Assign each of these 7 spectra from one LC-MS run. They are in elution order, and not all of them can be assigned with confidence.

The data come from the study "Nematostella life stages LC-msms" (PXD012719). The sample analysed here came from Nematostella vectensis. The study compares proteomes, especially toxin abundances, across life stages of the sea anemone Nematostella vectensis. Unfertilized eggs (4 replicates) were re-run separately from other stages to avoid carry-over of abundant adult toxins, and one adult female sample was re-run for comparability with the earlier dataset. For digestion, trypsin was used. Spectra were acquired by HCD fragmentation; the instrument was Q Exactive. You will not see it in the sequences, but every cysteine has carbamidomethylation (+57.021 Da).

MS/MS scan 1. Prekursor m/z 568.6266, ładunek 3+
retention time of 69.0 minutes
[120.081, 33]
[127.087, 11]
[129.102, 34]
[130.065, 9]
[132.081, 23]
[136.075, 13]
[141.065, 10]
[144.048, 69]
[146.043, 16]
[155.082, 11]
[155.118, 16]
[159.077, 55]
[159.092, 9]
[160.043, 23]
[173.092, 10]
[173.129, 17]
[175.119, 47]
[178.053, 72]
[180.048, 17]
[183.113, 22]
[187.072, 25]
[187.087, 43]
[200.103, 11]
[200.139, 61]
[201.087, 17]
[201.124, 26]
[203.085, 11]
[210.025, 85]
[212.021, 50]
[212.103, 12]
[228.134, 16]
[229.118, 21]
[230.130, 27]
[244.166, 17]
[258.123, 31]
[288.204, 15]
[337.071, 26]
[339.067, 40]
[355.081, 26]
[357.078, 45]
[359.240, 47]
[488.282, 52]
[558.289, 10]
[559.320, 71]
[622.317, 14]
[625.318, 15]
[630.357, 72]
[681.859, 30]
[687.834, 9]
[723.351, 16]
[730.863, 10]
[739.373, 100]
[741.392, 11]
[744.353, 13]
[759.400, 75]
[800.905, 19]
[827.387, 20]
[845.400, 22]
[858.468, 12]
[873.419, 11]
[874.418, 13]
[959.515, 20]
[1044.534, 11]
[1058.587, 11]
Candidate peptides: {"DATNDKVTVEAAEAIR selected as M+1": "secure"}
Chemical formula: C70H119N21O28
Calculated monoisotopic mass: 1701.8533 Da
Stretches of unproven order: D1-A2, T3-K6
Peak annotations: 159.077: a_2 | 175.119: y_1 | 187.072: b_2 | 288.204: y_2 | 359.240: y_3 | 488.282: y_4 | 559.320: y_5 | 630.357: y_6 | 741.392: y_7-H2O | 744.353: b_7 | 759.400: y_7 | 827.387: b_8-H2O | 845.400: b_8 | 858.468: y_8 | 959.515: y_9 | 1058.587: y_10

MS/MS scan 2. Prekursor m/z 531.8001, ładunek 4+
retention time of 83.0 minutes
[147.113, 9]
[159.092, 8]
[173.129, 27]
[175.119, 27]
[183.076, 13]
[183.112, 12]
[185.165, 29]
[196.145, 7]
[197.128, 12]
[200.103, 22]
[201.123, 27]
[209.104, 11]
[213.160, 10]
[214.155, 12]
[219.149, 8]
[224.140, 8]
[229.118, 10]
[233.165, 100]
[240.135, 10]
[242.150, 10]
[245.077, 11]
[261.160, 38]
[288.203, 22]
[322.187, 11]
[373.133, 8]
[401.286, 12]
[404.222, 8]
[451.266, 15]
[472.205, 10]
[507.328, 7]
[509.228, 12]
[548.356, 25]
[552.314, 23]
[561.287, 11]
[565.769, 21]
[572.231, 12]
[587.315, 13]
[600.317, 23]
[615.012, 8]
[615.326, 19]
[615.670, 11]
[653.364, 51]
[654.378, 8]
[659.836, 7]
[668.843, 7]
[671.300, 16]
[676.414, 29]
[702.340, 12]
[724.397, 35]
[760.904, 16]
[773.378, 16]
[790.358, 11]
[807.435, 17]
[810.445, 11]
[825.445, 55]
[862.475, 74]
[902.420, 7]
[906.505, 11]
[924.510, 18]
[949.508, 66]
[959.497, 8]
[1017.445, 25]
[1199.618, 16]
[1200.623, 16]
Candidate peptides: {"FIQLVLAHPALKNDGDLEK selected as M+3": "probable"}
Chemical formula: C97H157N25O28
Calculated monoisotopic mass: 2120.1630 Da
Stretches of unproven order: F1-I2, Q3-L4, L6-A7, P9-K12, N13-D14, G15-E18
Peak annotations: 147.113: y_1 | 233.165: a_2 | 261.160: b_2 | 322.187: int(LAH) | 561.287: y_5 | 600.317: y_11++ | 659.836: y_12-H2O++ | 668.843: y_12++ | 760.904: y_14++ | 790.358: y_7 | 810.445: y_15++ | 1199.618: y_11 | 1200.623: y_11 M+1

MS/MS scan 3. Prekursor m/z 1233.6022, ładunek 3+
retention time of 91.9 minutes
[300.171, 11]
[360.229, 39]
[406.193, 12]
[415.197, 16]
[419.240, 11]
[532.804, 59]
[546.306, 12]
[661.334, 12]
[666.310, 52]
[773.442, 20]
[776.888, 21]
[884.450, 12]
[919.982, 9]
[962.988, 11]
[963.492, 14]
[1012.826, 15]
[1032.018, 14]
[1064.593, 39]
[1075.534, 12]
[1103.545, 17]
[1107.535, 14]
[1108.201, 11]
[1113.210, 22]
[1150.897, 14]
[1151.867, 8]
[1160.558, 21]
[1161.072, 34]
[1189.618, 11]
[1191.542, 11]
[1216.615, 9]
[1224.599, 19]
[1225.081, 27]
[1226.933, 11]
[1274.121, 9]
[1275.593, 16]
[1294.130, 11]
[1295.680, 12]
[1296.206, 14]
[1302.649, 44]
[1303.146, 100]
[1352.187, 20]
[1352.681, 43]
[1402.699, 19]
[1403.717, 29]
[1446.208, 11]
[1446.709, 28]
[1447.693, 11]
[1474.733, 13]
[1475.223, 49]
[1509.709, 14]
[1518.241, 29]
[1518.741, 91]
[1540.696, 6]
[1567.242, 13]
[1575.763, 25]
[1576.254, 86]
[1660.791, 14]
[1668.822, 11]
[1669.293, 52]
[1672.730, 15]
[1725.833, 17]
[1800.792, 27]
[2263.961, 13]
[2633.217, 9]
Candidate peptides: {"VFLWDSGSTVGNLN(+0.98)GSHSATINCVDYKPTRPFR selected as M+2": "favoured", "VFLWDSGSTVGN(+0.98)LNGSHSATINCVDYKPTRPFR selected as M+2": "outside chance"}
Peak annotations for the leading candidate: 300.171: int(LW) | 360.229: b_3 | 415.197: int(LWD) | 419.240: y_3 | 532.804: y_8++ | 546.306: b_4 | 661.334: b_5 | 773.442: y_6 | 776.888: y_12++ | 962.988: y_16++ | 963.492: y_16++ M+1 | 1064.593: y_8 | 1103.545: y_19++ | 1150.897: y_31+++ | 1161.072: y_20++ | 1226.933: precursor-H2O+++ | 1294.130: y_23-H2O++ | 1303.146: y_23++ | 1352.681: y_24++ | 1446.709: y_26++ | 1475.223: y_27++ | 1509.709: y_28-H2O++ | 1518.741: y_28++ | 1567.242: y_29-H2O++ | 1576.254: y_29++ | 1660.791: y_30-NH3++ | 1669.293: y_30++ | 1725.833: y_31++ | 2633.217: b_25

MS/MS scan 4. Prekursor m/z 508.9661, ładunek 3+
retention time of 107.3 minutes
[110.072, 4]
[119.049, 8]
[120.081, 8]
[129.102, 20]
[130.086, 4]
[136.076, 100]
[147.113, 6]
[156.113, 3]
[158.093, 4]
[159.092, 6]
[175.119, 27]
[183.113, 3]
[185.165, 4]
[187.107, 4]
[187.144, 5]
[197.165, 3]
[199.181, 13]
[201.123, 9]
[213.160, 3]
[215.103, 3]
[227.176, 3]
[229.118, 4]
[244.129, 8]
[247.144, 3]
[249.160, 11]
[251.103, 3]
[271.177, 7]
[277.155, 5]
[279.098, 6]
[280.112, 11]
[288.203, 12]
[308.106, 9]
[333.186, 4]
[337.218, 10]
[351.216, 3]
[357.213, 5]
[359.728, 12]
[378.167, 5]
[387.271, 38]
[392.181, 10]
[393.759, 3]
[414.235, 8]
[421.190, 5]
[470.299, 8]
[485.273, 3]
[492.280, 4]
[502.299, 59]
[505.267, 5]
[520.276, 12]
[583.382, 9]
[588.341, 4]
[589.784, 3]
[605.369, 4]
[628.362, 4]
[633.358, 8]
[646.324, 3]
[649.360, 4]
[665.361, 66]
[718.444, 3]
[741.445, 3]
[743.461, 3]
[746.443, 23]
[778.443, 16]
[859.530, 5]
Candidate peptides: {"LLKDLYLYDVLR selected as M+1": "secure"}
Chemical formula: C73H118N16O19
Calculated monoisotopic mass: 1522.8759 Da
Stretches of unproven order: K3-D4
Peak annotations: 136.076: imm. Y | 158.093: y_1-NH3 | 175.119: y_1 | 185.165: int(VL-CO) | 187.107: int(DV-CO) | 199.181: a_2 | 201.123: int(DL-CO) | 213.160: int(VL) | 215.103: int(DV) | 227.176: b_2 | 229.118: int(DL) | 244.129: int(KD) | 249.160: int(LY-CO) | 251.103: int(YD-CO) | 271.177: y_2-NH3 | 277.155: int(LY) | 279.098: int(YD) | 288.203: y_2 | 333.186: y_5++ | 357.213: int(LKD) | 378.167: int(YDV) | 387.271: y_3 | 392.181: int(DLY) | 470.299: b_4 | 485.273: y_4-NH3 | 502.299: y_4 | 505.267: int(DLYL) | 520.276: int(KDLY) | 583.382: b_5 | 649.360: y_10++ | 665.361: y_5 | 746.443: b_6 | 778.443: y_6 | 859.530: b_7

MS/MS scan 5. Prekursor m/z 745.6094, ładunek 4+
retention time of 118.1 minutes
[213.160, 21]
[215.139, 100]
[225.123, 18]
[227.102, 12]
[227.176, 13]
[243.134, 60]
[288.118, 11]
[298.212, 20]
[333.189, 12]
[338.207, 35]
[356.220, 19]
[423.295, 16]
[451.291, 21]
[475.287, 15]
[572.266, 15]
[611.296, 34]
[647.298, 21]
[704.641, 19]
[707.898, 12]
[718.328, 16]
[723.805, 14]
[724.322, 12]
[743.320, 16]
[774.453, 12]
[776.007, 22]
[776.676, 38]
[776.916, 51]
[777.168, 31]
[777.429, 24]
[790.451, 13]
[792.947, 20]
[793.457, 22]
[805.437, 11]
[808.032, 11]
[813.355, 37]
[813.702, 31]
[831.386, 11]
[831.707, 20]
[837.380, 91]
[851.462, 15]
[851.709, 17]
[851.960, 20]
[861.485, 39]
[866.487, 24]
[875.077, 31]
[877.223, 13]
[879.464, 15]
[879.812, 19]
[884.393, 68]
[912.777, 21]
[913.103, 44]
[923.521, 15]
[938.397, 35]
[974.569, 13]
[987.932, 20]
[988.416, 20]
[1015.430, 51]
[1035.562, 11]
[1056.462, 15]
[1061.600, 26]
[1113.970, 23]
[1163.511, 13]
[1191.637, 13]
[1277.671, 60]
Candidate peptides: {"ELLIALVDHVDANETSDKMASDFMASR selected as M+1": "secure"}
Chemical formula: C126H204N34O45S2
Calculated monoisotopic mass: 2977.4161 Da
Stretches of unproven order: E1-L2, D11-D17, S21-D22, F23-M24, A25-R27
Peak annotations: 213.160: int(LV) | 215.139: a_2 | 225.123: b_2-H2O | 227.176: int(LL) | 243.134: b_2 | 298.212: int(LIA) | 333.189: y_3 | 338.207: b_3-H2O | 356.220: b_3 | 451.291: b_4-H2O | 572.266: y_10++ | 611.296: y_5 | 704.641: y_19+++ | 776.007: y_21+++ | 813.355: y_7 | 813.702: y_22+++ | 837.380: y_23+++ | 875.077: y_24+++ | 884.393: y_8 | 912.777: y_25+++ | 938.397: y_17++ | 987.932: y_18++ | 1015.430: y_9 | 1056.462: y_19++ | 1113.970: y_20++ | 1163.511: y_21++

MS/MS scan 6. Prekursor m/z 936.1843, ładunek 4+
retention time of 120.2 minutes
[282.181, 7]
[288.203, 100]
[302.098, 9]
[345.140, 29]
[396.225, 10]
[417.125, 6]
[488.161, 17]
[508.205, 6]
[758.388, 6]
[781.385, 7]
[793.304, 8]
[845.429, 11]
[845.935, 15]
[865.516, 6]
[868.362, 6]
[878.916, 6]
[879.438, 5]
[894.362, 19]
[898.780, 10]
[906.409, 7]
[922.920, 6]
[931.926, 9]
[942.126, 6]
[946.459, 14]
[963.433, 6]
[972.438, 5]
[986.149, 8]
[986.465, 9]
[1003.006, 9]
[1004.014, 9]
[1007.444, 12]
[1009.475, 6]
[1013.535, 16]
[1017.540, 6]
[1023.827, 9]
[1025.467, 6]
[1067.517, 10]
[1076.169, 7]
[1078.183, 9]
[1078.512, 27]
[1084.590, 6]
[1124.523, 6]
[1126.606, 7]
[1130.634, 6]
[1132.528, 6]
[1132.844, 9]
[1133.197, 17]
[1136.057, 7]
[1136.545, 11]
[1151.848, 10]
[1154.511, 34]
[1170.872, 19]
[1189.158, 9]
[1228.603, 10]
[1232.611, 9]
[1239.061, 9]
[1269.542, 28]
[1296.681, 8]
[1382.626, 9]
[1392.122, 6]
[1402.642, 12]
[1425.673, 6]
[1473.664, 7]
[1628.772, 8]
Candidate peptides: {"TQDYYNMMTHIAHELSDSSPGELYSNRVPDLR selected as M+2": "probable"}
Chemical formula: C160H243N45O55S2
Calculated monoisotopic mass: 3738.7043 Da
Stretches of unproven order: T1-Q2, N6-M7, M8-I11, S16-D17, P20-D30, L31-R32
Peak annotations: 288.203: y_2 | 345.140: b_3 | 508.205: b_4 | 758.388: y_13++ | 781.385: y_21+++ | 845.429: y_15++ | 845.935: y_15++ M+1 | 868.362: b_14++ | 942.126: y_25+++ | 946.459: y_17++ | 1003.006: y_18++ | 1023.827: y_27+++ | 1067.517: y_19++ | 1078.183: y_28+++ | 1078.512: y_28+++ M+1 | 1132.528: y_29+++ | 1136.057: y_20++ | 1170.872: y_30+++

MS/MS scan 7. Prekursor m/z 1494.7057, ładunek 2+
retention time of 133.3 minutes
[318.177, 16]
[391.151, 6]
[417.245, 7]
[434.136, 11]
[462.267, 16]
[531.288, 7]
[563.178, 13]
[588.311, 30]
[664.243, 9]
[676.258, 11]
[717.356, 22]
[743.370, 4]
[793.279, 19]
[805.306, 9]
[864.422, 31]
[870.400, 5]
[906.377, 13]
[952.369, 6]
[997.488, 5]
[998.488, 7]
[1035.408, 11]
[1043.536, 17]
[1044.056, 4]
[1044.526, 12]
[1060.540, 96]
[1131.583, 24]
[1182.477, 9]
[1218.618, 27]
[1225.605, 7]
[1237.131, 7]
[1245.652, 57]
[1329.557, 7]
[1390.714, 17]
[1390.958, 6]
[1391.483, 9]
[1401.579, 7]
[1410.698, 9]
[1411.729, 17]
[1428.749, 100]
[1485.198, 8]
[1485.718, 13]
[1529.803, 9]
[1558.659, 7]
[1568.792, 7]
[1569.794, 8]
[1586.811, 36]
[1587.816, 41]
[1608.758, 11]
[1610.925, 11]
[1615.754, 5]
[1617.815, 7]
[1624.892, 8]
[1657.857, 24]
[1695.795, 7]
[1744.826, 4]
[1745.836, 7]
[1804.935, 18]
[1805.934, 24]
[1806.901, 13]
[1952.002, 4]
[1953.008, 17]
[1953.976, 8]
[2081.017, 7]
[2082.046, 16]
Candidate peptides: {"MVCSGEEIEFFAGTPLSAPVFEGNVNGK selected as M+2": "secure"}
Chemical formula: C132H200N32O43S2
Calculated monoisotopic mass: 2985.3888 Da
Stretches of unproven order: M1-C3, S4-E6, P15-L16, P19-V20, N26-K28
Peak annotations: 318.177: y_3 | 391.151: b_3 | 417.245: y_4 | 434.136: int(CSGE) | 531.288: y_5 | 588.311: y_6 | 664.243: b_6 | 717.356: y_7 | 793.279: b_7 | 864.422: y_8 | 906.377: b_8 | 1035.408: b_9 | 1043.536: y_10-NH3 | 1060.540: y_10 | 1131.583: y_11 | 1182.477: b_10 | 1218.618: y_12 | 1329.557: b_11 | 1411.729: y_14-NH3 | 1428.749: y_14 | 1485.198: precursor-NH3++ | 1529.803: y_15 | 1558.659: b_14 | 1568.792: y_16-H2O | 1569.794: y_16-NH3 | 1586.811: y_16 | 1587.816: y_16 M+1 | 1657.857: y_17 | 1804.935: y_18 | 1805.934: y_18 M+1 | 1952.002: y_19 | 1953.008: y_19 M+1 | 2081.017: y_20